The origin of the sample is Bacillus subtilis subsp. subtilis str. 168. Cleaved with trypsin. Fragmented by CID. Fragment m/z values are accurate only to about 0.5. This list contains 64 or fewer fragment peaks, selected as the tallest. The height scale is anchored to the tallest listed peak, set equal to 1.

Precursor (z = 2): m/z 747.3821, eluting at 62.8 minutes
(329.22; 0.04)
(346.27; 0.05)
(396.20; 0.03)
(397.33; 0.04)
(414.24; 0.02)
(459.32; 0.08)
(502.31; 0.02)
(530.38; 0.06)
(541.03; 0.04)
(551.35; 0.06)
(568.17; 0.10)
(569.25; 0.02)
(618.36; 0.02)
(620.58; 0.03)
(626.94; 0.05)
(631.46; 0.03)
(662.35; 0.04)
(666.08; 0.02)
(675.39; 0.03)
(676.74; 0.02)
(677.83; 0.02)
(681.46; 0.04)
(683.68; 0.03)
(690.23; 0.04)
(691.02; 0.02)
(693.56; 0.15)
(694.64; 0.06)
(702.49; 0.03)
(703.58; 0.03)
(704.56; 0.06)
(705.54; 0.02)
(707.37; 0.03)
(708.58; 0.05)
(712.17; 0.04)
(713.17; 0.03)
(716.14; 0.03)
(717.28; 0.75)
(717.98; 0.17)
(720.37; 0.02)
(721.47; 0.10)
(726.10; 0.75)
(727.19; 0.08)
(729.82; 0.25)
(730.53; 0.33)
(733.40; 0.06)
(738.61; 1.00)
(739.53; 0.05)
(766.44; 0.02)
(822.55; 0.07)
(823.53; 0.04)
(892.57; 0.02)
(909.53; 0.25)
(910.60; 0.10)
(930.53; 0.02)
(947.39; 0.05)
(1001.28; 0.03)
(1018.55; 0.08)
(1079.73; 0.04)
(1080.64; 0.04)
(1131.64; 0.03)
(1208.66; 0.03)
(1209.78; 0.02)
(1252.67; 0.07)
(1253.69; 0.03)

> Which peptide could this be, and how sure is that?
1. QLGDK[Carbamyl]SEYALQAK: 90%

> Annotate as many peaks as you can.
{"y3-NH3": 329.22, "y3": 346.27, "b4-H2O": 396.20, "b4-NH3": 397.33, "b4": 414.24, "y4": 459.32, "y5": 530.38, "b5-NH3": 568.17, "b5-NH3 isotope": 569.25, "y6": 693.56, "y6 isotope": 694.64, "parent-H2O++": 738.61, "y7": 822.55, "y7 isotope": 823.53, "y8-NH3": 892.57, "y8": 909.53, "y8 isotope": 910.60, "b8-NH3": 947.39, "b9-NH3": 1018.55, "y9": 1080.64, "b10-NH3": 1131.64, "y11": 1252.67, "y11 isotope": 1253.69}

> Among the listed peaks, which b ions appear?
b4.

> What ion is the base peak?
The identity of the m/z 738.61 peak is parent-H2O++: the whole peptide after loss of water.

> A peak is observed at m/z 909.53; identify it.
The ion y8 accounts for m/z 909.53: the last 8 residues (SEYALQAK), charge 1+.

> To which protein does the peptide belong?
Bifunctional protein GlmU (glmU, A0A6M4JBW5), residues 63 to 75.